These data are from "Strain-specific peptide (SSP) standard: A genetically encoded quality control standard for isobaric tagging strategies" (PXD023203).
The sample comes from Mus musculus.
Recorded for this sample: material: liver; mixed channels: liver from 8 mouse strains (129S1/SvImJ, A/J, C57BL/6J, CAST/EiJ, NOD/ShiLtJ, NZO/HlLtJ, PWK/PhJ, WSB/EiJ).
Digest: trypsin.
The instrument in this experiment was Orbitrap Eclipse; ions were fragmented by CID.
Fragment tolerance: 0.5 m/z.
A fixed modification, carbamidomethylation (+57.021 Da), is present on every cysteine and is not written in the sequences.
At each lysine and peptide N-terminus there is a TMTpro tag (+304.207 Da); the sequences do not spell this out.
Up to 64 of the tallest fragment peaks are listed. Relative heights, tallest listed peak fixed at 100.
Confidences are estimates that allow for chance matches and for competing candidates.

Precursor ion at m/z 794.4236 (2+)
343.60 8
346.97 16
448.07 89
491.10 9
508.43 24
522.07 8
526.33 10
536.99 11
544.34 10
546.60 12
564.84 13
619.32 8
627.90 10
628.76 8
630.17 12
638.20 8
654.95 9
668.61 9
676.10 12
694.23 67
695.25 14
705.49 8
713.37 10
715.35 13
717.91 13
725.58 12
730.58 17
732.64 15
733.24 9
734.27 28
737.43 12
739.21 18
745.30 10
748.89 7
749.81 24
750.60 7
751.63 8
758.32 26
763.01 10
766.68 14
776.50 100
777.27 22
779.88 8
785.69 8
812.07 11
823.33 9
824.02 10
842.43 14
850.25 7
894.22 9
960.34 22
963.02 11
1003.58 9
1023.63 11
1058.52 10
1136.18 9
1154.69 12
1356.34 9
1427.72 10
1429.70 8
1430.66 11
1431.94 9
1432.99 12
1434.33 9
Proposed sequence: EGHHEEGGK
Posterior probability: 0.98
Modified residues: only the fixed ones | Molecular formula: C55[13C]14H108N16[15N]4O22 | Precursor error: +1.8 ppm | Cleavages seen: 7 of 8 | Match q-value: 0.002 | Observed mass: 1586.833 Da | Order not shown by the fragments: G8-K9
Peak labels:
343.60 8 ?
346.97 16 ?
448.07 89 b(5)^2
491.10 9 b(2)
508.43 24 y(2)
522.07 8 ?
526.33 10 ?
536.99 11 ?
544.34 10 ?
546.60 12 ?
564.84 13 ?
619.32 8 ?
627.90 10 ?
628.76 8 ?
630.17 12 ?
638.20 8 ?
654.95 9 ?
668.61 9 ?
676.10 12 ?
694.23 67 y(4)
695.25 14 y(4) iso1
705.49 8 ?
713.37 10 ?
715.35 13 ?
717.91 13 ?
725.58 12 ?
730.58 17 ?
732.64 15 ?
733.24 9 ?
734.27 28 ?
737.43 12 ?
739.21 18 ?
745.30 10 ?
748.89 7 ?
749.81 24 ?
750.60 7 ?
751.63 8 ?
758.32 26 ?
763.01 10 ?
766.68 14 ?
776.50 100 ?
777.27 22 ?
779.88 8 ?
785.69 8 ?
812.07 11 ?
823.33 9 y(5)
824.02 10 ?
842.43 14 ?
850.25 7 ?
894.22 9 b(5)
960.34 22 y(6)
963.02 11 ?
1003.58 9 ?
1023.63 11 b(6)
1058.52 10 ?
1136.18 9 ?
1154.69 12 y(8)
1356.34 9 ?
1427.72 10 ?
1429.70 8 ?
1430.66 11 ?
1431.94 9 ?
1432.99 12 ?
1434.33 9 ?